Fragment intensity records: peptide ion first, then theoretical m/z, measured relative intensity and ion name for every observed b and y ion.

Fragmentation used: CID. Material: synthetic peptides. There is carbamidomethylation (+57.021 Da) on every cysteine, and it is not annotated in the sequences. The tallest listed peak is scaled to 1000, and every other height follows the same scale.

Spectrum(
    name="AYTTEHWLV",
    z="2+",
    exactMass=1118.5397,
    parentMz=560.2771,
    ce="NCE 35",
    ms2={231.170: (44, "y2"), 235.108: (115, "b2"), 277.658: (1, "y4++"), 336.155: (66, "b3"), 342.179: (8, "y5++"), 352.156: (1, "b6++"), 417.250: (23, "y3"), 437.203: (17, "b4"), 443.227: (128, "y7++"), 445.196: (35, "b7++"), 501.738: (1000, "b8++"), 524.759: (29, "y8++"), 554.309: (8, "y4"), 566.246: (3, "b5"), 683.351: (38, "y5"), 703.305: (46, "b6"), 784.399: (118, "y6"), 885.446: (316, "y7"), 889.384: (131, "b7"), 1002.468: (627, "b8"), 1048.510: (1, "y8")}
)

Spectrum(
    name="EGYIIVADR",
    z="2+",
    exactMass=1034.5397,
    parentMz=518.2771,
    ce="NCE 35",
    ms2={175.119: (25, "y1"), 187.071: (11, "b2"), 230.629: (1, "y4++"), 287.171: (2, "y5++"), 290.146: (106, "y2"), 343.713: (18, "y6++"), 350.135: (93, "b3"), 361.183: (558, "y3"), 425.245: (34, "y7++"), 453.756: (2, "y8++"), 460.251: (1000, "y4"), 463.219: (106, "b4"), 573.336: (692, "y5"), 576.303: (105, "b5"), 675.371: (64, "b6"), 686.420: (199, "y6"), 746.408: (25, "b7"), 849.483: (23, "y7"), 861.435: (9, "b8"), 906.504: (3, "y8")}
)

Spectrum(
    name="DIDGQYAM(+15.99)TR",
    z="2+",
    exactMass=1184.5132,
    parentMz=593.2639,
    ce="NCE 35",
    ms2={175.119: (20, "y1"), 229.118: (220, "b2"), 276.167: (147, "y2"), 329.155: (2, "y5++"), 344.145: (175, "b3"), 393.184: (21, "y6++"), 401.167: (71, "b4"), 421.695: (16, "y7++"), 423.202: (290, "y3"), 479.208: (304, "y8++"), 494.239: (690, "y4"), 529.225: (296, "b5"), 535.750: (35, "y9++"), 657.302: (1000, "y5"), 692.289: (275, "b6"), 763.326: (135, "b7"), 785.361: (139, "y6"), 842.383: (339, "y7"), 910.361: (102, "b8"), 957.409: (676, "y8"), 1011.409: (37, "b9")}
)

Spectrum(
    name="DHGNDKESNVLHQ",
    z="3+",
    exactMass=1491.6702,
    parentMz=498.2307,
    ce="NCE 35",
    ms2={147.076: (39, "y1"), 199.113: (16, "y3++"), 253.093: (290, "b2"), 270.096: (4, "b5++"), 284.135: (128, "y2"), 305.669: (7, "y5++"), 310.115: (26, "b3"), 334.143: (14, "b6++"), 349.185: (8, "y6++"), 397.219: (224, "y3"), 398.665: (118, "b7++"), 413.706: (40, "y7++"), 424.158: (44, "b4"), 442.181: (485, "b8++"), 477.754: (301, "y8++"), 496.288: (4, "y4"), 535.267: (41, "y9++"), 539.184: (139, "b5"), 548.736: (97, "b10++"), 592.289: (137, "y10++"), 605.278: (155, "b11++"), 610.331: (68, "y5"), 620.799: (1000, "y11++"), 667.279: (84, "b6"), 673.808: (428, "b12++"), 689.329: (5, "y12++"), 697.363: (177, "y6"), 796.322: (9, "b7"), 826.405: (90, "y7"), 883.354: (13, "b8"), 954.500: (1, "y8"), 997.397: (3, "b9"), 1069.527: (2, "y9"), 1096.465: (9, "b10"), 1209.549: (13, "b11")}
)

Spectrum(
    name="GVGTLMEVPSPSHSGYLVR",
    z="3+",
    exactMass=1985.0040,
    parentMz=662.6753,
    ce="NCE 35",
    ms2={194.139: (1, "y3++"), 214.119: (4, "b3"), 274.187: (17, "y2"), 304.182: (2, "y5++"), 315.166: (38, "b4"), 387.271: (9, "y3"), 416.227: (16, "y7++"), 428.250: (63, "b5"), 508.270: (82, "y9++"), 550.335: (11, "y4"), 551.786: (44, "y10++"), 559.291: (53, "b6"), 600.312: (561, "y11++"), 607.356: (16, "y5"), 646.819: (24, "b13++"), 649.846: (349, "y12++"), 688.333: (35, "b7"), 690.335: (8, "b14++"), 694.388: (19, "y6"), 714.367: (247, "y13++"), 718.846: (6, "b15++"), 779.888: (1000, "y14++"), 787.402: (119, "b8"), 800.377: (7, "b16++"), 831.447: (9, "y7"), 836.430: (428, "y15++"), 856.919: (134, "b17++"), 884.455: (19, "b9"), 886.954: (91, "y16++"), 906.453: (108, "b18++"), 915.464: (554, "y17++"), 918.479: (3, "y8"), 964.999: (2, "y18++"), 971.487: (12, "b10"), 1015.532: (9, "y9"), 1068.539: (1, "b11"), 1102.564: (2, "y10"), 1155.571: (3, "b12"), 1199.617: (27, "y11"), 1292.630: (1, "b13"), 1298.685: (3, "y12"), 1427.728: (1, "y13")}
)

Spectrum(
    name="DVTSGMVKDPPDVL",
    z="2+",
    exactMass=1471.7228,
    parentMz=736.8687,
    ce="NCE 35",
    ms2={215.103: (11, "b2"), 231.170: (8, "y2"), 316.150: (17, "b3"), 346.197: (4, "y3"), 392.216: (9, "y7++"), 403.182: (12, "b4"), 443.250: (35, "y4"), 460.204: (13, "b5"), 467.221: (15, "b9++"), 507.270: (36, "y9++"), 515.747: (23, "b10++"), 535.781: (12, "y10++"), 540.303: (273, "y5"), 564.274: (63, "b11++"), 579.297: (28, "y11++"), 591.244: (83, "b6"), 621.787: (103, "b12++"), 629.821: (145, "y12++"), 655.330: (101, "y6"), 671.321: (1000, "b13++"), 679.355: (437, "y13++"), 690.313: (132, "b7"), 783.425: (170, "y7"), 818.408: (55, "b8"), 882.493: (126, "y8"), 933.435: (337, "b9"), 1013.534: (32, "y9"), 1030.487: (30, "b10"), 1070.555: (41, "y10"), 1127.540: (11, "b11"), 1157.587: (38, "y11"), 1242.567: (39, "b12"), 1258.635: (14, "y12"), 1341.635: (6, "b13"), 1357.703: (1, "y13")}
)